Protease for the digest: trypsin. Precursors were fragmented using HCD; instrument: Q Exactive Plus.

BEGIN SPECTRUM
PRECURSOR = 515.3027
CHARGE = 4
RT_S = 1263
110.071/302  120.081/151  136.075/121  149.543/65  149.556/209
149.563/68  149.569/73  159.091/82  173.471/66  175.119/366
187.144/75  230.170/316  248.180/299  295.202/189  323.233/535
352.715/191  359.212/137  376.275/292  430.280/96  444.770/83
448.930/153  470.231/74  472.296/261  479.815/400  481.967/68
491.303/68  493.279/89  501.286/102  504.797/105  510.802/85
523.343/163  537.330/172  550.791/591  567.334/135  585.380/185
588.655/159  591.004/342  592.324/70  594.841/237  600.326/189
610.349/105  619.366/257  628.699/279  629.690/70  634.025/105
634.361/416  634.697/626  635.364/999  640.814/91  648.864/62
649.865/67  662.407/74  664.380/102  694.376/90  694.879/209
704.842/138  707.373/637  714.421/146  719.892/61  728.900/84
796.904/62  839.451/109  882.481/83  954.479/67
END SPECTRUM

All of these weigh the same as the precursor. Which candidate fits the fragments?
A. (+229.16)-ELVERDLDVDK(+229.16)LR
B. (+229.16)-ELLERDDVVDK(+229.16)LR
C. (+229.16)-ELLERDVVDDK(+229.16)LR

B, that is, (+229.16)-ELLERDDVVDK(+229.16)LR.

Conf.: high, 99%
Matched peaks:
  175.119 y1 +R
  323.233 y3^2+ +K(+229.16)L
  430.280 y5^2+ +VD
  479.815 y6^2+ +V
  537.330 y7^2+ +D
  594.841 y8^2+ +D
  448.930 y9^3+ +R
  567.334 y12^3+ +LLE
  359.212 b1 +(+229.16)-E
  472.296 b2 +L
  585.380 b3 +L
  714.421 b4 +E
  493.279 b6^2+ +RD
  550.791 b7^2+ +D
  600.326 b8^2+ +V
  649.865 b9^2+ +V
  707.373 b10^2+ +D
  591.004 b11^3+ +K(+229.16)
  628.699 b12^3+ +L
  664.380 y9-NH3^2+
  728.900 y10-NH3^2+
  510.802 prec-H2O^4+
  230.170 cleaved tag